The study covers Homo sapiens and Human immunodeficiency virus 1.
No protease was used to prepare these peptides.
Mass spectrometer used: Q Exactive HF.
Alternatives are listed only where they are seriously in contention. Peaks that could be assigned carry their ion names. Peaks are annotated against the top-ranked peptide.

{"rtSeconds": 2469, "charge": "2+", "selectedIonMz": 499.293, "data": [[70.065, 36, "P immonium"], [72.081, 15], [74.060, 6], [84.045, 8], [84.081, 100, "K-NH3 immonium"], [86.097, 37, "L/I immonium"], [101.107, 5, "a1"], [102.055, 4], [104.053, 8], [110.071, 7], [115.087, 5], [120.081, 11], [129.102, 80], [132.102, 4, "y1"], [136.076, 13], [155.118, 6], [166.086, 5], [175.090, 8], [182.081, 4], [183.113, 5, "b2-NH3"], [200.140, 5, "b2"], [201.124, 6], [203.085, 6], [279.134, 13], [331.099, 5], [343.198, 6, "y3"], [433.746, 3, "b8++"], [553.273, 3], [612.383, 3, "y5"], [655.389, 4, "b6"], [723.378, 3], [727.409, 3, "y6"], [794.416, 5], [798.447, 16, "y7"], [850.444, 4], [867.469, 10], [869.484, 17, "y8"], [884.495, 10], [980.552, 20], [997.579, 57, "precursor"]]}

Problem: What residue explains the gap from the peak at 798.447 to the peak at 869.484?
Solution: Observed 71.037, residue mass 71.037, matched to alanine (A).

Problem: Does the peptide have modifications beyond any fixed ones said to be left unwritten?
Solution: No, nothing to report.

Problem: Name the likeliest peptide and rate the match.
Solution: KAADRLPNL
Estimated confidence: 99%

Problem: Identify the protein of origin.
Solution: Target of Myb1 membrane trafficking protein (TOM1, O60784, Homo sapiens), residues 452 to 460.

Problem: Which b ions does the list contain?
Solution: b2, b6 and b8.

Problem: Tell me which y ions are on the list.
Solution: y1, y3, y5, y6, y7 and y8.